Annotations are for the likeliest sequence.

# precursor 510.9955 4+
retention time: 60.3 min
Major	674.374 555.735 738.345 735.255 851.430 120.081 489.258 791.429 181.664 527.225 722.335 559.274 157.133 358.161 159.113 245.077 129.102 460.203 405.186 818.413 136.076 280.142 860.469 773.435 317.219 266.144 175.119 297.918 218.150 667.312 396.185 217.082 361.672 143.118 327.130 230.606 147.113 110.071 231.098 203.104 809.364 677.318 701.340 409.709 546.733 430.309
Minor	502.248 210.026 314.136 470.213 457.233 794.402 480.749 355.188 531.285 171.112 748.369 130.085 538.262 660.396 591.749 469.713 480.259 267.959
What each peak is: 147.113 -> y1 +K | 218.150 -> y2 +A | 317.219 -> y3 +V | 159.113 -> y3++ | 430.309 -> y4 +L | 674.374 -> y6 +DE | 773.435 -> y7 +V | 860.469 -> y8 +S | 460.203 -> b4 | 230.606 -> b4++ | 559.274 -> b5 +V | 280.142 -> b5++ | 722.335 -> b6 +Y | 361.672 -> b6++ | 809.364 -> b7 +S | 405.186 -> b7++ | 469.713 -> b8++ +E | 527.225 -> b9++ +D | 555.735 -> b10++ +G | 129.102 -> y1-H2O | 130.085 -> y1-NH3 | 314.136 -> b3-H2O | 396.185 -> b7-H2O++ | 546.733 -> b10-H2O++ | 143.118 -> int(VA-CO) | 171.112 -> int(VA) | 217.082 -> int(SE) | 245.077 -> int(ED) | 358.161 -> int(DEL) | 457.233 -> int(VDEL) | 110.071 -> immonium H | 136.076 -> immonium Y
Best candidate: HGHQVYSEDGASVDELVAK
Match probability: 99%
PTMs: none
Elemental formula: C87H133N25O32
Protein's organism: Mycobacterium tuberculosis
Neutral mass: 2039.953 Da
Order taken from the database: H1-Q4, D14-E15

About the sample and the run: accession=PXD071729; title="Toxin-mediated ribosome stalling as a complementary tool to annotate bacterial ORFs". The sample under study is from Mycobacterium tuberculosis H37Rv. The enzyme used for digestion was trypsin. The peptides were measured on Orbitrap Eclipse.